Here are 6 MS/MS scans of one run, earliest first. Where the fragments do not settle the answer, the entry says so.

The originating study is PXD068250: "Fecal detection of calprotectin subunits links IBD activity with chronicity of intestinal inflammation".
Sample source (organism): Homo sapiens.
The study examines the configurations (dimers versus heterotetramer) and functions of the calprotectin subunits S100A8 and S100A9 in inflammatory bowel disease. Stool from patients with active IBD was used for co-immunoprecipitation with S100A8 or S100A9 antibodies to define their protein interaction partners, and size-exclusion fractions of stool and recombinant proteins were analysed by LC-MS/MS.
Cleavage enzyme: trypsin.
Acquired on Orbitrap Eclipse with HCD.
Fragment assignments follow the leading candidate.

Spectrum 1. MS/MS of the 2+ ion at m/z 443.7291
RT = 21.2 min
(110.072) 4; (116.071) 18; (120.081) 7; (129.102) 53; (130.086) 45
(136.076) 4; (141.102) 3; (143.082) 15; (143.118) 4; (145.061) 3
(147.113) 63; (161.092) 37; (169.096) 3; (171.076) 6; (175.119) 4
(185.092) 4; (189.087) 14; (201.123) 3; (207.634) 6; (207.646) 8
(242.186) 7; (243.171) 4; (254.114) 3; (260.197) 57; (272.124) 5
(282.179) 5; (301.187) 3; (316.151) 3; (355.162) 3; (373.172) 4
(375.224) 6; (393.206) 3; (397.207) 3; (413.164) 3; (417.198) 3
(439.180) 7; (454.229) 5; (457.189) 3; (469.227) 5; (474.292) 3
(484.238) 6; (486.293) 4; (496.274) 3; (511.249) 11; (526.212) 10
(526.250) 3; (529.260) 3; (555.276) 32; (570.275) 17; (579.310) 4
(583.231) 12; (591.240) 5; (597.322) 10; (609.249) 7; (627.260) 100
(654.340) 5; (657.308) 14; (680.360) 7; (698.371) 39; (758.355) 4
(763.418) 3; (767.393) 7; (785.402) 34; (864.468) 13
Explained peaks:
* 129.102 = y1-H2O+
* 130.086 = y1-NH3+
* 147.113 = y1+
* 161.092 = a2+
* 171.076 = b2-H2O+
* 189.087 = b2+
* 201.123 = internal-TV
* 242.186 = y2-H2O+
* 243.171 = y2-NH3+
* 260.197 = y2+
* 272.124 = b3-H2O+
* 373.172 = b4-H2O+
* 393.206 = y7++
* 397.207 = y3+
* 439.180 = internal-TTVD[Cation:Na]
* 496.274 = y4+
* 579.310 = y5-H2O+
* 597.322 = y5+
* 609.249 = b6-H2O+
* 627.260 = b6+
* 680.360 = y6-H2O+
* 698.371 = y6+
* 767.393 = y7-H2O+
* 785.402 = y7+
Top hit: TSTTVDLK plus a sodium ion in place of a proton (+21.982 Da), site not determined [90%]

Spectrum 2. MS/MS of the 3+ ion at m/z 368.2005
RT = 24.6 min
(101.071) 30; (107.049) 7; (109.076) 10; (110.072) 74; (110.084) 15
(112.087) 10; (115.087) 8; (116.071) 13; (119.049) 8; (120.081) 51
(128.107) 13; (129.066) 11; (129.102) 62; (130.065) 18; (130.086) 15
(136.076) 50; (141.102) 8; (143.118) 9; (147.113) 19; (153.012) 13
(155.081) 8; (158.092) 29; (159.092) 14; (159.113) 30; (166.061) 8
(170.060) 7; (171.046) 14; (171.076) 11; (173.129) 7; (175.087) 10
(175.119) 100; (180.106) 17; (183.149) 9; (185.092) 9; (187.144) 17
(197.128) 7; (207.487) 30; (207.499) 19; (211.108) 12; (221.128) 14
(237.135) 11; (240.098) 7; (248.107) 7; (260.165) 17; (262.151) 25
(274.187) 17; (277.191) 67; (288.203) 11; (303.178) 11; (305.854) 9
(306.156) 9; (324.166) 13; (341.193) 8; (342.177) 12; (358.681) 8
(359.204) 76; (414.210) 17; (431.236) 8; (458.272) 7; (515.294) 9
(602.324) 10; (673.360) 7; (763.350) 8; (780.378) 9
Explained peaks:
* 101.071 = immonium Q
* 112.087 = immonium R-NH3
* 158.092 = y1-NH3+
* 175.119 = y1+
* 180.106 = y3++
* 221.128 = y4-NH3++
* 262.151 = y2+
* 341.193 = y3-H2O+
* 342.177 = y3-NH3+
* 359.204 = y3+
* 458.272 = y4+
* 515.294 = y5+
* 602.324 = y6+
Top hit: ASTLQSGVPSR [99%]

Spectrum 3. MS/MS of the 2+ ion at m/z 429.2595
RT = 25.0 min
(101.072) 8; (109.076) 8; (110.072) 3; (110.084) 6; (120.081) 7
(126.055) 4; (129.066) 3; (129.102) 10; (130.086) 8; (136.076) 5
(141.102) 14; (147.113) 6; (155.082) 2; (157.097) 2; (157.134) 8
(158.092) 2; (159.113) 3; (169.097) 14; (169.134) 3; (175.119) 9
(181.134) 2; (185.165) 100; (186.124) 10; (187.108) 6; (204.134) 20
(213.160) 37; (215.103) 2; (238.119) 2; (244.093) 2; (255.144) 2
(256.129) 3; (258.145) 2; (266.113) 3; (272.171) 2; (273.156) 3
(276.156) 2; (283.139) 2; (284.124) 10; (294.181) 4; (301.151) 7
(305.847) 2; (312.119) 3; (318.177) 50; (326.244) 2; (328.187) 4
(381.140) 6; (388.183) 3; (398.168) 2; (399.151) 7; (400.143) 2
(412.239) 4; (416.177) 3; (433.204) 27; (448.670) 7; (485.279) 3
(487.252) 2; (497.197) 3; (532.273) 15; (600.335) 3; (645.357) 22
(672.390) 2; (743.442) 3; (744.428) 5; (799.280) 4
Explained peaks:
* 185.165 = a2+
* 186.124 = y1-H2O+
* 187.108 = y1-NH3+
* 204.134 = y1+
* 213.160 = b2+
* 215.103 = internal-VD
* 301.151 = y2-NH3+
* 318.177 = y2+
* 326.244 = b3+
* 328.187 = internal-LVD
* 416.177 = y3-NH3+
* 433.204 = y3+
* 532.273 = y4+
* 645.357 = y5+
* 744.428 = y6+
Top hit: IVLVDNK[Carbamidomethyl] [70%]; other [30%]

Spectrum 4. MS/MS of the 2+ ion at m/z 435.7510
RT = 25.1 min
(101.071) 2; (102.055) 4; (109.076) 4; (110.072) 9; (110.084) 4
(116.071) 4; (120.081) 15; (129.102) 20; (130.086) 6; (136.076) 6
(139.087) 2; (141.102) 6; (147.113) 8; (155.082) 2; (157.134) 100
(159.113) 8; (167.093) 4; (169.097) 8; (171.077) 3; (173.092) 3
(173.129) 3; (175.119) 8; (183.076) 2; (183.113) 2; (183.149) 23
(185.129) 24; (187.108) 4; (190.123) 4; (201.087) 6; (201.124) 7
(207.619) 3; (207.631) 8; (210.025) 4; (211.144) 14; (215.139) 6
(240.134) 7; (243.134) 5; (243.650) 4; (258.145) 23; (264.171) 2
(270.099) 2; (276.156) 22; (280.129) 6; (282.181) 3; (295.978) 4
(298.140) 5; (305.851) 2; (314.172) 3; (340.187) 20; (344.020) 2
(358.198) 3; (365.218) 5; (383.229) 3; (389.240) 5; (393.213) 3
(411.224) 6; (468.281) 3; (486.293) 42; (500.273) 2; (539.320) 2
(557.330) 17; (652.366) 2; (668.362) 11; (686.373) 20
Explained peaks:
* 102.055 = immonium E
* 129.102 = y1-H2O+
* 130.086 = y1-NH3+
* 147.113 = y1+
* 157.134 = a2+
* 173.092 = internal-P[Oxidation]S-CO
* 183.076 = internal-P[Oxidation]S-H2O
* 183.149 = internal-PI-CO
* 185.129 = b2+
* 201.087 = internal-P[Oxidation]S
* 211.144 = internal-PI
* 215.139 = internal-IE-CO
* 243.134 = internal-IE
* 243.650 = y4++
* 258.145 = y2-H2O+
* 276.156 = y2+
* 280.129 = internal-P[Oxidation]SP-H2O
* 298.140 = internal-P[Oxidation]SP
* 314.172 = internal-LP[Oxidation]S
* 340.187 = internal-PIE
* 389.240 = y3+
* 411.224 = internal-LP[Oxidation]SP
* 468.281 = y4-H2O+
* 486.293 = y4+
* 668.362 = y6-H2O+
* 686.373 = y6+
Top hit: ALP[Oxidation]SPIEK [60%]; other [40%]

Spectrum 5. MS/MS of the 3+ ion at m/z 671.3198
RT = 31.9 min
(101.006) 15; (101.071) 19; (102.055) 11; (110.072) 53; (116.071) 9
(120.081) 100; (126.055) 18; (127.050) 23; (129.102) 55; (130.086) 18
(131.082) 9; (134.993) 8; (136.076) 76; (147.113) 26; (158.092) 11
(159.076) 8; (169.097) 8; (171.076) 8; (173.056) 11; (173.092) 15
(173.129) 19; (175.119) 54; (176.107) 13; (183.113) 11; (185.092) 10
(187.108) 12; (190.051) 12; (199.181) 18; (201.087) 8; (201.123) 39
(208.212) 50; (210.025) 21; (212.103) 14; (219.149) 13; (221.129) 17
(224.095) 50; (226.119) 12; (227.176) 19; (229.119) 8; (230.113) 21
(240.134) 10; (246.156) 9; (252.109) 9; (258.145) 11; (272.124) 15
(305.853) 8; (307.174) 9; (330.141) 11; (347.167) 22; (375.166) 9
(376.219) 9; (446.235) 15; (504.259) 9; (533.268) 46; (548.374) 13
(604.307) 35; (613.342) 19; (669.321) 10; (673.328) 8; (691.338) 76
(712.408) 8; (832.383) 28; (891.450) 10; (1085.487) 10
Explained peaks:
* 101.071 = immonium Q
* 158.092 = y1-NH3+
* 175.119 = y1+
* 240.134 = internal-ASV-H2O
* 258.145 = internal-ASV
* 272.124 = internal-SPS
* 330.141 = y3-NH3+
* 347.167 = y3+
* 446.235 = y4+
* 533.268 = y5+
* 604.307 = y6+
* 673.328 = y7-H2O+
* 691.338 = y7+
* 891.450 = y9+
Top hit: C[Carbamidomethyl]AIQM[Oxidation]TQSPSSLSASVGDR at M+1 [80%]; C[Carbamidomethyl]AIQMTQSP[Oxidation]SSLSASVGDR at M+1 [5%]

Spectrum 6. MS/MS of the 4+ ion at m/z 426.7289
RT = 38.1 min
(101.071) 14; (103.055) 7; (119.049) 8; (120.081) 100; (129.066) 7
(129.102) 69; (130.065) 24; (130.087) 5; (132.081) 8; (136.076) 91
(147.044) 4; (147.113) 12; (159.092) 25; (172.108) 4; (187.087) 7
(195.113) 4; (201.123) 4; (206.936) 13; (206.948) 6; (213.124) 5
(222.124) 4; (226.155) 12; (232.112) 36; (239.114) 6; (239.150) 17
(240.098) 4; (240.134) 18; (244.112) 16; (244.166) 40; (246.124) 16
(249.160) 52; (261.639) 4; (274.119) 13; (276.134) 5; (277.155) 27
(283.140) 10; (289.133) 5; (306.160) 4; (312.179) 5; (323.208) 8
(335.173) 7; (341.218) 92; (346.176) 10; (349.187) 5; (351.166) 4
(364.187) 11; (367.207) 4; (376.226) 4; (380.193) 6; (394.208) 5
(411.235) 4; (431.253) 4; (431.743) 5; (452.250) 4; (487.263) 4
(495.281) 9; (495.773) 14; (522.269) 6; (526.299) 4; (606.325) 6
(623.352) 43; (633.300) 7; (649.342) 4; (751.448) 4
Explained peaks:
* 101.071 = immonium Q
* 129.102 = y1-H2O+
* 130.087 = y1-NH3+
* 136.076 = immonium Y
* 147.113 = y1+
* 159.092 = immonium W
* 195.113 = internal-PP
* 226.155 = y2-H2O+
* 244.166 = y2+
* 249.160 = a2+
* 277.155 = b2+
* 283.140 = internal-PGQ
* 312.179 = y6++
* 323.208 = y3-H2O+
* 341.218 = y3+
* 376.226 = y7++
* 380.193 = internal-PGQP
* 411.235 = internal-QKPG
* 431.743 = y8-NH3++
* 452.250 = y4-NH3+
* 495.773 = y9-NH3++
* 526.299 = y5+
* 606.325 = y6-NH3+
* 623.352 = y6+
* 751.448 = y7+
Top hit: YLAWYQQKPGQPPK [99%]